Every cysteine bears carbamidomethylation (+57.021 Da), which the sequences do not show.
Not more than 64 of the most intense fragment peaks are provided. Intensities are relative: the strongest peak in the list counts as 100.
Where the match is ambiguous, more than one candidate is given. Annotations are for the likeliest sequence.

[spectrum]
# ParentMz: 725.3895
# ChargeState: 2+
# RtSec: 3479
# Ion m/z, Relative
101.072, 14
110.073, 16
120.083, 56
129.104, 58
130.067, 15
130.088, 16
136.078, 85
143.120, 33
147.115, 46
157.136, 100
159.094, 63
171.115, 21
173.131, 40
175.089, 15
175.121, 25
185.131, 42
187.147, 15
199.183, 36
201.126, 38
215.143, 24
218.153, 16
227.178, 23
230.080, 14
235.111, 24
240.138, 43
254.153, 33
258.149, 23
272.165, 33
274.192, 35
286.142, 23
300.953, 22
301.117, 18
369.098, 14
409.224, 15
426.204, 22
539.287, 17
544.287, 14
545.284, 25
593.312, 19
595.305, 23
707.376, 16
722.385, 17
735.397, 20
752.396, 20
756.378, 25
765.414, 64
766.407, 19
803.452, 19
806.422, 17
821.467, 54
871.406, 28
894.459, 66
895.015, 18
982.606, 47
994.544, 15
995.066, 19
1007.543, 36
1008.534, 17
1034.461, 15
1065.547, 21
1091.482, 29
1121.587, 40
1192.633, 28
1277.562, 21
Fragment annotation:
y(1) +R	175.12
y(3) +YA	409.22
y(4) +W	595.31
y(6) +GL	765.41
y(7) +E	894.46
y(8) +L	1007.54
y(9) +N	1121.59
y(10) +A	1192.63
b(3) +GSI	258.15
b(3)-H2O	240.14
b(5)-NH3	426.20
b(6)-NH3	539.29
int(SIA-H2O)	254.15
int(SIA)	272.17
imm Y	136.08
imm W	159.09
Ranked matches: {"GSIANLEGLWYAR": 0.99}
Mass error: +16.0 ppm | Matched intensity: 33% | Backbone bonds with an ion: 8 of 12 | Precursor neutral mass: 1448.764 Da | Termini: one end was not made by the enzyme

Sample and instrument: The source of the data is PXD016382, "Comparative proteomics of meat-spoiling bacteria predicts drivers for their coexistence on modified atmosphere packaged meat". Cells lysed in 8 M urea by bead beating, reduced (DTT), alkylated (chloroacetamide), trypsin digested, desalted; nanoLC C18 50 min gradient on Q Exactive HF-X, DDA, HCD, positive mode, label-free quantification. Sample details: material: bacterial cells; medium: meat simulation medium; time: exponential growth phase. The protease here was trypsin. Spectra were acquired by HCD fragmentation; the instrument was Q Exactive HF-X.